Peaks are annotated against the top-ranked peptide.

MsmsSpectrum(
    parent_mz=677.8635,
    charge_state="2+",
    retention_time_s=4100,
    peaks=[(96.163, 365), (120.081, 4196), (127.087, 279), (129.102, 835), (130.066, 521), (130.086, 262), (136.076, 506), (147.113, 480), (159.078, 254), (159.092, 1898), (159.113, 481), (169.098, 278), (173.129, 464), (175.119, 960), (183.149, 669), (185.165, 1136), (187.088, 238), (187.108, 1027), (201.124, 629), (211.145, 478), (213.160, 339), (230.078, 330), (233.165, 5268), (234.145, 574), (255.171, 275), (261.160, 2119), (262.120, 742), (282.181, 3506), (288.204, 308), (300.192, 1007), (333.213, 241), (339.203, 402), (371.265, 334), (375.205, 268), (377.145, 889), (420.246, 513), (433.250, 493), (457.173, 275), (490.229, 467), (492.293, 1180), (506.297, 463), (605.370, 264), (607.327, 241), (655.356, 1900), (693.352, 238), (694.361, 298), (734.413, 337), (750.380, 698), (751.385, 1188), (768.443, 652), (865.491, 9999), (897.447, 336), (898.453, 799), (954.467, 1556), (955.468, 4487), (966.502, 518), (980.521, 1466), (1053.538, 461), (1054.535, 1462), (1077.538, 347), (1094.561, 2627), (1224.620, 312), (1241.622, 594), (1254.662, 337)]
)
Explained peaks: y1 = 175.12 | y2 = 288.20 | y4 = 492.29 | y5 = 655.36 | y6 = 768.44 | y7 = 865.49 | y7^2+ = 433.25 | y8 = 980.52 | y9 = 1094.56 | y10 = 1241.62 | b2 = 261.16 | b3 = 375.21 | b4 = 490.23 | y9-NH3 = 1077.54 | a2 = 233.17 | int(PI-CO) = 183.15 | int(PI) = 211.15 | int(ND) = 230.08 | int(FN) = 262.12 | int(FND) = 377.15 | imm(F) = 120.08 | imm(Y) = 136.08
Likeliest peptide: IFNDPIYGFIR (99%)
PTMs: none
Chemical formula: C66H95N15O16
Precursor mass error: +3.2 ppm
Explained intensity: 54%
Bond coverage: 9 of 10
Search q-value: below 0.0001
Order taken from the database: G8-F9
Further peaks fit a co-eluting peptide: VSLVGFGSWSVSK, 2+, precursor 676.87. Ions: y1 = 147.11 | b2 = 187.11 | y2 = 234.15 | b3 = 300.19 | y3 = 333.21 | y4 = 420.25 | y6 = 693.35 | y7 = 750.38 | y8 = 897.45 | y9 = 954.47 | y10 = 1053.54

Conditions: Origin (species): Maribacter sp. MAR_2009_72. Conditions of this sample: strain: MAR_2009_72 (DSM 29384); material: cells; medium: HaHa_100V with 0.3 g/L casamino acids; treatment: galactose; dose: 2 g/L; time: harvest at OD600 0.25. Digestion was done with trypsin. How were the spectra acquired? On Q Exactive HF, using HCD.